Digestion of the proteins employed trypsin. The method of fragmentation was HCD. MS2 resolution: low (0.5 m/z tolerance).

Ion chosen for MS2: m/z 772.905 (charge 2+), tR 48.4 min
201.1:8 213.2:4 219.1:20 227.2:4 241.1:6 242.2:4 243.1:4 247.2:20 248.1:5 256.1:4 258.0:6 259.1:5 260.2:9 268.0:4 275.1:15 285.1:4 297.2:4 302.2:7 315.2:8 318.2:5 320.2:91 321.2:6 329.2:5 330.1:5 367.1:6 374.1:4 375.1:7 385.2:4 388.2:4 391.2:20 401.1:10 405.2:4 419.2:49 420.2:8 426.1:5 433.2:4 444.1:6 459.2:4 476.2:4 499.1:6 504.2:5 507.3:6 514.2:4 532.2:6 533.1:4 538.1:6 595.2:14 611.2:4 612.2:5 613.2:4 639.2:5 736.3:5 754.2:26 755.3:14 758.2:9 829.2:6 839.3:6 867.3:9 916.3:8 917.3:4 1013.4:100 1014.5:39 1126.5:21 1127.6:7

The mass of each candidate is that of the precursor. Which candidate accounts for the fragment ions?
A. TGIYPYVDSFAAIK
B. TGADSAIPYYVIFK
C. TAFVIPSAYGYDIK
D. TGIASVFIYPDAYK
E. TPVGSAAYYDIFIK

C, sequence TAFVIPSAYGYDIK.

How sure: 0.99
Assigned peaks:
| m/z | ion |
|---|---|
| 260.2 | y2 |
| 302.2 | b3-H2O |
| 320.2 | b3 |
| 375.1 | y3 |
| 391.2 | a4 |
| 401.1 | b4-H2O |
| 419.2 | b4 |
| 420.2 | b4 isotope |
| 504.2 | a5 |
| 507.3 | y9++ |
| 514.2 | b5-H2O |
| 532.2 | b5 |
| 538.1 | y4 |
| 595.2 | y5 |
| 758.2 | y6 |
| 916.3 | y8 |
| 917.3 | y8 isotope |
| 1013.4 | y9 |
| 1014.5 | y9 isotope |
| 1126.5 | y10 |
| 1127.6 | y10 isotope |